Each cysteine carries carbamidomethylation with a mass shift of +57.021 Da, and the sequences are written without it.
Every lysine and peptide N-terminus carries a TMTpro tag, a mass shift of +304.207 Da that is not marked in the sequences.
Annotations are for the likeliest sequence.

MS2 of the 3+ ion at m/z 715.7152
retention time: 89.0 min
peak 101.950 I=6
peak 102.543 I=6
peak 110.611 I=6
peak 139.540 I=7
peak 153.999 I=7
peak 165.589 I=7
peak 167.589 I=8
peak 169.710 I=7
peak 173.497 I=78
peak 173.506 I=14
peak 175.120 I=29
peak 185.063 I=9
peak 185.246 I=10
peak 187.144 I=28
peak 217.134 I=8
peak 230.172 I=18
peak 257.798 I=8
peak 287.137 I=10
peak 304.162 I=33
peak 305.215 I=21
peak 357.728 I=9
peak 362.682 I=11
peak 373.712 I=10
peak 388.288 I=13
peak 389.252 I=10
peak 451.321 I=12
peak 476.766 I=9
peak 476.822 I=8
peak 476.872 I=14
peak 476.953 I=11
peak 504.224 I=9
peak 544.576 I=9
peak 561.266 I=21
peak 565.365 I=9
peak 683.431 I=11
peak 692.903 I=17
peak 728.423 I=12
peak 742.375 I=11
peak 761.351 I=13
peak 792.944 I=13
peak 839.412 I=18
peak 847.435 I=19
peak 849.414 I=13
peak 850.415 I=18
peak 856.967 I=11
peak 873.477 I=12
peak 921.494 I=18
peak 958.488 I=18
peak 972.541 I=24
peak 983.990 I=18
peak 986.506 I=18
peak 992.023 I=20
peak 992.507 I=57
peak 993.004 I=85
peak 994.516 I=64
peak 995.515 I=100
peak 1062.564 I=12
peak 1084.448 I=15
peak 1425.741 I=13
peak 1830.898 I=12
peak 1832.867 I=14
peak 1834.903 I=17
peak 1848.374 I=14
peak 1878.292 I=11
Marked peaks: 175.120 is y1 | 304.162 is y2 | 561.266 is y4 | 761.351 is y6 | 847.435 is y11++ | 839.412 is b4 | 692.903 is b6++ | 728.423 is b7++ | 792.944 is b8++ | 856.967 is b9++ | 921.494 is b10++ | 287.137 is y2-NH3 | 305.215 is tag ion
Interpretation: FEEEIKAEQEER
Certainty: 0.99
Elemental formula: C81[13C]14H151N19[15N]4O32
Matched intensity: 20%
Source protein: EF-hand domain-containing protein D2 (Efhd2, Q9D8Y0)
Observed mass: 2144.124 Da
Order taken from the database: I5-K6

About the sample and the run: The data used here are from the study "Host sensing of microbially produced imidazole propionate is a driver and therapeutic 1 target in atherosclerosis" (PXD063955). Species of origin: Mus musculus. The proteins were cleaved with trypsin. The instrument in this experiment was Orbitrap Fusion; ions were fragmented by HCD.